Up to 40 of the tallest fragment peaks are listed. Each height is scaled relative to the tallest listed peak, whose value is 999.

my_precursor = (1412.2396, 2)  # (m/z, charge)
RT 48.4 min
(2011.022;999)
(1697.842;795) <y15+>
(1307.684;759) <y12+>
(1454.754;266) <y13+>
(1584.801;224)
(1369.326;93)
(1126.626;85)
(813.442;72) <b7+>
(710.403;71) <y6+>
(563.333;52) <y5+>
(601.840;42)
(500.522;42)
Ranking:
1. IKDEDIVTLVDQFPGQSIDFFGALR: very likely
PTMs: none
Molecular formula: C129H199N31O40
Monoisotopic mass: 2822.4491 Da
Precursor mass error: +5.5 ppm
Share of listed intensity explained: 58%
Observed mass: 2822.465 Da
Stretches of unproven order: I1-V7, T8-V10, D11-Q12, P14-D19, F21-R25

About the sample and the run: The biological material was derived from Arabidopsis thaliana. Sample details: strain: Col-0; time: 2.5 weeks growth; medium: soil, 16 hour photoperiod. Cleavage enzyme: trypsin. Which instrument? Q Exactive.